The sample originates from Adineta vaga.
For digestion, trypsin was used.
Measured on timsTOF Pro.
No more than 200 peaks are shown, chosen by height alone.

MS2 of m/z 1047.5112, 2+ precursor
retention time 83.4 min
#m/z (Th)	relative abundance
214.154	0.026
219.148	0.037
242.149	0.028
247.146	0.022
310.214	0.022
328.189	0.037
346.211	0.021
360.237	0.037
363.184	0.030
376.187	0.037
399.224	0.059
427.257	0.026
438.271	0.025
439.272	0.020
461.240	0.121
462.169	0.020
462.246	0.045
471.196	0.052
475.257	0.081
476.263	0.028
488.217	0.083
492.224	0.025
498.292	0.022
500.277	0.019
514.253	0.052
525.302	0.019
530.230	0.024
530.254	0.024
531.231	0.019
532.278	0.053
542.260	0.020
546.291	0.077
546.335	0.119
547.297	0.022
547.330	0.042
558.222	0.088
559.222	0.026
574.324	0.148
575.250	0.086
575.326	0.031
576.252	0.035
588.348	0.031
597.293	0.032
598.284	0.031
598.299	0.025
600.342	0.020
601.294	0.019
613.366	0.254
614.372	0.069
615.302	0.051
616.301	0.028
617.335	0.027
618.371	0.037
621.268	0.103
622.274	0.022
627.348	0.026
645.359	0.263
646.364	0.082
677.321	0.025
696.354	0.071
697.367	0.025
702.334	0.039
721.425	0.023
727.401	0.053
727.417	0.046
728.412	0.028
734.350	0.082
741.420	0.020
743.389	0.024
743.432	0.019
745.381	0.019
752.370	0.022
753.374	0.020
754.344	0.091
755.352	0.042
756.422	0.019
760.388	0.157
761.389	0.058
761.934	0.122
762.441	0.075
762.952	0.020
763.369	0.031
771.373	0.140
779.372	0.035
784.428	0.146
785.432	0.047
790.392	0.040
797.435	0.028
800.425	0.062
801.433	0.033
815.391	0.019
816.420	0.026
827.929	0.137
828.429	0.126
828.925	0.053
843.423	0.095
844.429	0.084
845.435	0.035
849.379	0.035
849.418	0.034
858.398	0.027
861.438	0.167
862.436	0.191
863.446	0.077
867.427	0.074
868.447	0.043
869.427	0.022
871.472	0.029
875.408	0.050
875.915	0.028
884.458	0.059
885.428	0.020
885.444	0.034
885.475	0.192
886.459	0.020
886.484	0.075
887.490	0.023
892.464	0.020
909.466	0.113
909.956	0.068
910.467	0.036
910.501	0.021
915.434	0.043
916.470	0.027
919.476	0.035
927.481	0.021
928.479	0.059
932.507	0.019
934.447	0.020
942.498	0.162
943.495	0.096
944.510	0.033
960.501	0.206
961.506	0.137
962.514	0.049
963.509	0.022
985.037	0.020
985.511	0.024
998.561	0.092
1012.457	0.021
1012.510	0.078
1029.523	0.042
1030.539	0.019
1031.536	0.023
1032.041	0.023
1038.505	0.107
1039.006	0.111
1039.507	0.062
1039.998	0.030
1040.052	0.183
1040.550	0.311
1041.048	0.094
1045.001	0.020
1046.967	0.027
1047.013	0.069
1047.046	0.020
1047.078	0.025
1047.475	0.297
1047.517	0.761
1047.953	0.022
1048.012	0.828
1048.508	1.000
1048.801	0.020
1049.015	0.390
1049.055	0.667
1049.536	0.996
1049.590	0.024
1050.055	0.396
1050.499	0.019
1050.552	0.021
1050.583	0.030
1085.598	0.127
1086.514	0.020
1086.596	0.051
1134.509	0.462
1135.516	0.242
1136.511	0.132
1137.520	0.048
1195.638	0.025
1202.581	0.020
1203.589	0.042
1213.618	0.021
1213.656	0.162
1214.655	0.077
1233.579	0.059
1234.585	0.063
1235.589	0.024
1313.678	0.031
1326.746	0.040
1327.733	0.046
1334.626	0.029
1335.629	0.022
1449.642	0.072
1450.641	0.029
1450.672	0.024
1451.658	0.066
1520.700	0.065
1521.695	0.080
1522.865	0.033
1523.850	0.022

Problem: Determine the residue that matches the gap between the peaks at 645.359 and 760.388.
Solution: Gap: 115.029 | Match: aspartate (D) | Residue mass: 115.027

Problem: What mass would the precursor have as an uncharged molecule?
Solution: The neutral mass is 2093.008 Da, from (m/z − 1.00728) × 2.

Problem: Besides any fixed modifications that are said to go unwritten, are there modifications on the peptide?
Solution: No, none.

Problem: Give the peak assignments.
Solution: 363.184 = y3 +GMR, 492.224 = y4 +E, 621.268 = y5 +E, 734.350 = y6 +I, 849.379 = y7 +D, 1134.509 = y10 +SPT, 1233.579 = y11 +V, 1334.626 = y12 +T, 1449.642 = y13 +D, 1520.700 = y14 +A, 247.146 = b2 +FV, 346.211 = b3 +V, 461.240 = b4 +D, 574.324 = b5 +L, 645.359 = b6 +A, 760.388 = b7 +D, 861.438 = b8 +T, 960.501 = b9 +V, 915.434 = y17-H2O^2, 627.348 = b6-H2O, 843.423 = b8-H2O, 942.498 = b9-H2O, 1029.523 = b10-H2O, 219.148 = a2, 932.507 = a9, 1038.505 = parent-H2O^2, 328.189 = int(VDL), 399.224 = int(VDLA), 427.257 = int(VVDL), 462.246 = b4 iso1, 575.326 = b5 iso1, 622.274 = y5 iso1, 646.364 = b6 iso1, 761.389 = b7 iso1, 844.429 = b8-H2O iso1, 845.435 = b8-H2O iso2, 943.495 = b9-H2O iso1, 961.506 = b9 iso1, 962.514 = b9 iso2, 963.509 = b9 iso3, 1039.006 = parent-H2O^2 iso1, 1039.507 = parent-H2O^2 iso2, 1135.516 = y10 iso1, 1136.511 = y10 iso2, 1137.520 = y10 iso3, 1234.585 = y11 iso1, 1235.589 = y11 iso2, 1335.629 = y12 iso1, 1450.641 = y13 iso1, 1521.695 = y14 iso1

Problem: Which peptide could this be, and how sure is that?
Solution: FVVDLADTVSPTDIEEGMR [99%]